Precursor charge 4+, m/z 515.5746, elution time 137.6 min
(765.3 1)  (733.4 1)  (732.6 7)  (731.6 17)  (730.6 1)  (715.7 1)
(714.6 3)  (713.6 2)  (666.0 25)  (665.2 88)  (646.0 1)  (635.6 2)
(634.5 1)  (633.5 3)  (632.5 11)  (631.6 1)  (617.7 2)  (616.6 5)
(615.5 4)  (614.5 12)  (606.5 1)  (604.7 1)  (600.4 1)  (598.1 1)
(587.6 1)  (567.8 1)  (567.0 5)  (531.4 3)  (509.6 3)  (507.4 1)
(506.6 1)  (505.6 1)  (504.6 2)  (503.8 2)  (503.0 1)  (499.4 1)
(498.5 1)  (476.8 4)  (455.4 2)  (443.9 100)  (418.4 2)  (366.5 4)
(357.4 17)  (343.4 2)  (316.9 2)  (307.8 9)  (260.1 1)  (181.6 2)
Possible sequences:
1. (+304.21)-IITVPVFHLFHK(+304.21) (confidence 99%)
Chemical formula: C89[13C]14H161N19[15N]4O20
Calculated mass: 2058.2639 Da
Mass error: +2.6 ppm
Matched intensity: 74%
Precursor neutral mass: 2058.269 Da
Residues the ladder does not order: I1-I2, F7-K12
What each peak is:
| m/z | ion |
|---|---|
| 366.5 | b4^2 |
| 443.9 | y8^3 |
| 476.8 | y9^3 |
| 531.4 | b2 |
| 567.0 | y6^2 |
| 614.5 | b3-18 |
| 615.5 | b3-18 isotope |
| 616.6 | y7^2 |
| 632.5 | b3 |
| 633.5 | b3 isotope |
| 665.2 | y8^2 |
| 713.6 | b4-18 |
| 731.6 | b4 |
| 732.6 | b4 isotope |

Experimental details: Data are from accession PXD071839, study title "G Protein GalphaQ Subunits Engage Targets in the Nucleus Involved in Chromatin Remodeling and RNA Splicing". Material from Homo sapiens was analysed. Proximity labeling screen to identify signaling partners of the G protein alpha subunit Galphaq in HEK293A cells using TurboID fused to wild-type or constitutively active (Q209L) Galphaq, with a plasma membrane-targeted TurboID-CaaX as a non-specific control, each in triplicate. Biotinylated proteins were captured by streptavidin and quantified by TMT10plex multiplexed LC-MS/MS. Experimental condition: strain: HEK293A; material: cells; extract: streptavidin pulldown of biotinylated proteins; multiplexed conditions: Galphaq(Q209L)-TurboID, Galphaq(wild type)-TurboID, TurboID-CaaX control. Peptides were produced with trypsin as the protease. Fragmentation was carried out by CID, with Orbitrap Fusion as the instrument. Fragment tolerance: 0.5 m/z.